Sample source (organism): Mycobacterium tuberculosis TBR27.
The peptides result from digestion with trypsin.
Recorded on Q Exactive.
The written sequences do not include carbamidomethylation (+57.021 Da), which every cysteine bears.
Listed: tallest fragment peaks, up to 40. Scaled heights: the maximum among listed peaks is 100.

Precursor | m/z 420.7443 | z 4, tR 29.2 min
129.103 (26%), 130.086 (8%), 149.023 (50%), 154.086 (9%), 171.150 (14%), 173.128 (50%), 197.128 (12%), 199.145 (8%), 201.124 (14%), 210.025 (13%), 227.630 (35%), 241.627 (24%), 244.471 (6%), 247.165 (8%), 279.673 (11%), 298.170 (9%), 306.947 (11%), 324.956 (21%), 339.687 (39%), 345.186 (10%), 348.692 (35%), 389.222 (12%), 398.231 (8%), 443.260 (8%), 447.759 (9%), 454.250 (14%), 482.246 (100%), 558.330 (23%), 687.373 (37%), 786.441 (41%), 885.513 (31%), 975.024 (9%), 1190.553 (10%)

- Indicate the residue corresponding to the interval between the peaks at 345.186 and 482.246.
  The spacing comes out at 137.060. That corresponds to histidine (H), residue mass 137.059.

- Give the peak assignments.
  y1-H2O at 129.103, y1-NH3 at 130.086, int. VV-CO at 171.150, int. VV at 199.145, y2-NH3 at 201.124, b4^2 at 241.627, y5^2 at 279.673, b5^2 at 298.170, b6-H2O^2 at 339.687, b3 at 345.186, b6^2 at 348.692, b7-H2O^2 at 389.222, b7^2 at 398.231, y8^2 at 443.260, b8^2 at 447.759, a4 at 454.250, b4 at 482.246, y5 at 558.330, y6 at 687.373, y7 at 786.441, y8 at 885.513

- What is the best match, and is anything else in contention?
  RTSHITVVVESRPAK 0.99

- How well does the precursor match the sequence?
  The deviation from the calculated m/z of 420.7442 is +0.1 ppm.

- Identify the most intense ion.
  The peak at m/z 482.246 is the ion b4, which here means the first 4 residues (RTSH), charge 1+.

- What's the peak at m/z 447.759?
  For m/z 447.759, the assignment is b8^2: the first 8 residues (RTSHITVV), charge 2+.

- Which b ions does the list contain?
  b3, b4, b5, b6, b7 and b8.